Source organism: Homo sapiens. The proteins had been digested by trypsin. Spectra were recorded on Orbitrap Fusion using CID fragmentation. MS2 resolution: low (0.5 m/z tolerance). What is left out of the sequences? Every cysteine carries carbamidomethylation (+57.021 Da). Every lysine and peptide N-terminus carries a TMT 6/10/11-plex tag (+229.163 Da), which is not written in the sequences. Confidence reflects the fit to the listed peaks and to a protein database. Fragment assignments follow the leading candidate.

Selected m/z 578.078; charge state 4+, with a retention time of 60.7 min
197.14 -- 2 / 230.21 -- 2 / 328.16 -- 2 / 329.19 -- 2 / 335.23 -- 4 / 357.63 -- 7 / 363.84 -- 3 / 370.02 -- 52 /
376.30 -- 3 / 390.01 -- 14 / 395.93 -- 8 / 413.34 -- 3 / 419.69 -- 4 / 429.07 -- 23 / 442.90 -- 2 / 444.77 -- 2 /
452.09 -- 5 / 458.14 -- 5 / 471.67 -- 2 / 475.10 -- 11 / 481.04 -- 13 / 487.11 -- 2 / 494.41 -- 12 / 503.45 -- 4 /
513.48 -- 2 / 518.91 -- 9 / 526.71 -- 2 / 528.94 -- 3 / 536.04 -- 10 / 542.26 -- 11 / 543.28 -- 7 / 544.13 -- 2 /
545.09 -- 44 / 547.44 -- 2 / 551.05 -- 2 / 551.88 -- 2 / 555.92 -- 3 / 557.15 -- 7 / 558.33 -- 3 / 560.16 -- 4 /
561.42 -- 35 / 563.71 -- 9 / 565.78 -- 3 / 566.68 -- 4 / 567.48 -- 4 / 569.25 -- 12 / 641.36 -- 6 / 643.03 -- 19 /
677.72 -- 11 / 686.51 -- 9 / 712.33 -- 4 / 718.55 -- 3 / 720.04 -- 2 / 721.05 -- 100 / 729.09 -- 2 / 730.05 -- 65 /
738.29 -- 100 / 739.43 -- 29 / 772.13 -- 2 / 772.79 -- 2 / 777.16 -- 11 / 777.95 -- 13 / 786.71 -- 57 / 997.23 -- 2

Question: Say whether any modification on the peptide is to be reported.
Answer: No, none to report.

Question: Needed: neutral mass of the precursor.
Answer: The value is 2308.283 Da, the product of (m/z − 1.00728) and 4.

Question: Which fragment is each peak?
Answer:
ion	m/z
y3 +THR	413.34
y4 +E	542.26
y5 +V	641.36
y6 +P	738.29
y9^2 +SSI	513.48
b4^2	444.77
b5^2 +V	494.41
b6^2 +T	545.09
b8^2 +PV	643.03
b9^2 +S	686.51
b10^2 +S	730.05
b11^2 +I	786.71
b10-18^2	721.05
b11-17^2 or b11-18^2	777.95
y6+i	739.43

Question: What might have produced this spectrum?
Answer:
1) DGKEVTPVSSIPVETHR | near certain

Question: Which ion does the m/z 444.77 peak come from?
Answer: At m/z 444.77: b4^2, corresponding to the first 4 residues (DGKE), charge 2+.

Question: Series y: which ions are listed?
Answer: y3, y4, y5, y6 and y9.

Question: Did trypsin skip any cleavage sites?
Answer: The missed-cleavage count is 1, with no cut after K3.

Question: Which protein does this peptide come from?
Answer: Endoplasmic reticulum transmembrane helix translocase (ATP13A1, Q9HD20), residues 553 to 569.